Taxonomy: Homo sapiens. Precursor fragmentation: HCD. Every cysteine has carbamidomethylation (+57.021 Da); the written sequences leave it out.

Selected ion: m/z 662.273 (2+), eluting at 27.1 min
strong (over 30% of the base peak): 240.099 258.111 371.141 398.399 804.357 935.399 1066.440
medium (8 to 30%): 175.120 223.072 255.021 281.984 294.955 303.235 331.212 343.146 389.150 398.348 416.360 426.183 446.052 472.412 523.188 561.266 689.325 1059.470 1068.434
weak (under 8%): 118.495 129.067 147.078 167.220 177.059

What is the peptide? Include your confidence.
EQMMDQDDGVR
Certainty: 0.99

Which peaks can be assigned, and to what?
804.357: y7 | 371.141: b3-H2O | 240.099: b2-H2O | 258.111: b2 | 1066.440: y9 | 935.399: y8 | 175.120: y1 | 561.266: y5 | 331.212: y3 | 689.325: y6 | 389.150: b3